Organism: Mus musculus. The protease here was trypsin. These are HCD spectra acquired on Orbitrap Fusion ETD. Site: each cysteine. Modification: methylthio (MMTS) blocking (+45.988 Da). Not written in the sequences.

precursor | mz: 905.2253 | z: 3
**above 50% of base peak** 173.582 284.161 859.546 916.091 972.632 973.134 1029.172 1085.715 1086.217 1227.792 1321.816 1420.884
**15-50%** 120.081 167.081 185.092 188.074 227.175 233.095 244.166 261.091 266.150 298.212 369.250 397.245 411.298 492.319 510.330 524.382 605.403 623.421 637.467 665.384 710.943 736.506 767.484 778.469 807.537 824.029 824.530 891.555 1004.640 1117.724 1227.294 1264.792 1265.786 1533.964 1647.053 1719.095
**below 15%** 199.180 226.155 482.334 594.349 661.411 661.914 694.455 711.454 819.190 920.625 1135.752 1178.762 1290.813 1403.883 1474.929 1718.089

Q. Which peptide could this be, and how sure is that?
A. MEPSVLLLLALLVGFLLLLARGHPK, probability 99%

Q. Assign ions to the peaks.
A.
| m/z | ion |
|---|---|
| 120.081 | immonium F |
| 167.081 | internal PS-H2O |
| 185.092 | internal PS |
| 199.180 | internal LL-CO |
| 226.155 | y2-H2O |
| 227.175 | internal LL |
| 233.095 | a2 |
| 244.166 | y2 |
| 261.091 | b2 |
| 266.150 | internal PSV-H2O |
| 284.161 | internal PSV |
| 298.212 | internal LLA |
| 397.245 | internal PSVL |
| 411.298 | internal LLLA |
| 510.330 | internal PSVLL |
| 594.349 | y5 |
| 661.411 | y12++ |
| 661.914 | y12++ isotope |
| 665.384 | y6 |
| 710.943 | y13++ |
| 767.484 | y14++ |
| 778.469 | y7 |
| 824.029 | y15++ |
| 824.530 | y15++ isotope |
| 859.546 | y16++ |
| 891.555 | y8 |
| 916.091 | y17++ |
| 972.632 | y18++ |
| 973.134 | y18++ isotope |
| 1004.640 | y9 |
| 1029.172 | y19++ |
| 1085.715 | y20++ |
| 1086.217 | y20++ isotope |
| 1117.724 | y10 |
| 1178.762 | y22++ |
| 1227.294 | y23++ |
| 1227.792 | y23++ isotope |
| 1264.792 | y11 |
| 1265.786 | y11 isotope |
| 1321.816 | y12 |
| 1420.884 | y13 |
| 1533.964 | y14 |
| 1647.053 | y15 |
| 1718.089 | y16 |
| 1719.095 | y16 isotope |

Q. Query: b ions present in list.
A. b2.

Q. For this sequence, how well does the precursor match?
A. The error is +1.8 ppm relative to the theoretical m/z of 905.2237.

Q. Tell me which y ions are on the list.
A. y2, y5, y6, y7, y8, y9, y10, y11, y12, y13, y14, y15, y16, y17, y18, y19, y20, y22 and y23.

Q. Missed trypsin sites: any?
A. The missed-cleavage count is 1, with no cut after R21.